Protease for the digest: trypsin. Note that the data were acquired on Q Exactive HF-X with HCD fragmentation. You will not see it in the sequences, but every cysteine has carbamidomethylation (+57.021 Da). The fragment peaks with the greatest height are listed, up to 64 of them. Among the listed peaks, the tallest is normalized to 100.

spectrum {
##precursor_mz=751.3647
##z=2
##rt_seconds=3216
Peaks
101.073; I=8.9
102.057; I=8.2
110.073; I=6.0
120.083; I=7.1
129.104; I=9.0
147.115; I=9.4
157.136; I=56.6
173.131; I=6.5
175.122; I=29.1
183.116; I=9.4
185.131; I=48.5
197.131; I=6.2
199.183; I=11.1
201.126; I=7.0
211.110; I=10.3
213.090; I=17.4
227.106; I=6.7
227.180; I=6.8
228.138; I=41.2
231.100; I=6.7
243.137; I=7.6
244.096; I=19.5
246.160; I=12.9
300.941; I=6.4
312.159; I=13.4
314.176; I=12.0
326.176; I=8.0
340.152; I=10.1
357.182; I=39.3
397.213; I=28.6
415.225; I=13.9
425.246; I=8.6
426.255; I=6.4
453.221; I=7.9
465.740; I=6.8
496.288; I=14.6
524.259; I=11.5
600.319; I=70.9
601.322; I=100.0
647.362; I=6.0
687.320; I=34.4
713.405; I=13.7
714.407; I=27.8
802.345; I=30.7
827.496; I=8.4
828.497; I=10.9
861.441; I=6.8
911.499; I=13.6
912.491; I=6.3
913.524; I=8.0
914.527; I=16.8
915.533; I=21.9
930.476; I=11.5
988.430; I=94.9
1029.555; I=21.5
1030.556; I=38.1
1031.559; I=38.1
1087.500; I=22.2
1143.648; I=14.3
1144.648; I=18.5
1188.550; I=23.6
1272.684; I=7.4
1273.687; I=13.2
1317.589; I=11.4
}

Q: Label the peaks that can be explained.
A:
175.122  y(1)
453.221  y(3)
524.259  y(4)
687.320  y(5)
802.345  y(6)
988.430  y(7)
1087.500  y(8)
1188.550  y(9)
1317.589  y(10)
185.131  b(2)
314.176  b(3)
415.225  b(4)
397.213  b(4)-H2O
496.288  b(5)-H2O
157.136  a(2)
102.057  imm E

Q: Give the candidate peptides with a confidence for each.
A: ALETVWDYAYDR
Confidence: 99%